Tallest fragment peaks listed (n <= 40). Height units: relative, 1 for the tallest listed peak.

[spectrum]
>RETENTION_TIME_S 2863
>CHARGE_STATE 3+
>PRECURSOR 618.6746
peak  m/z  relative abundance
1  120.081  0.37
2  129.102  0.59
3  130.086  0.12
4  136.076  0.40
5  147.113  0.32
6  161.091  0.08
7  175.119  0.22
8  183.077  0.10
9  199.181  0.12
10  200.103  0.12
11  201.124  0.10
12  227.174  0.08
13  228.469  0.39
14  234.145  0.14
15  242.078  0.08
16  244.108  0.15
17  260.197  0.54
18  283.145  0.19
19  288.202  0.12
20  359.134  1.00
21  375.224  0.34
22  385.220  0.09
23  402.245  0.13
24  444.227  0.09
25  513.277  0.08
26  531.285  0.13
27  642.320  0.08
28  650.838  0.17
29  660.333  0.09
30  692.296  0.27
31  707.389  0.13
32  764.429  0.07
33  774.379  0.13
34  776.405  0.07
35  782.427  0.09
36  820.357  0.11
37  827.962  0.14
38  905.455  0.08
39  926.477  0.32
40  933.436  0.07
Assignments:
129.102	y1-H2O
130.086	y1-NH3
147.113	y1
183.077	b2-NH3
200.103	b2
234.145	y2
707.389	y13++
827.962	y15++
Leading candidate: AQQLLGQRESPGELISK, probability 0.90
Modifications: none | Mass error: +0.7 ppm | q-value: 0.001 | Organism: Homo sapiens | Stretches of unproven order: A1-Q2, Q3-L4, L5-I15

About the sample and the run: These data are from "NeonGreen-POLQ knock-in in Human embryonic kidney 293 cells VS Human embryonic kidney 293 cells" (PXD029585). Sample origin: Homo sapiens. The protease here was trypsin. Instrument and fragmentation method: Orbitrap Exploris 480, HCD.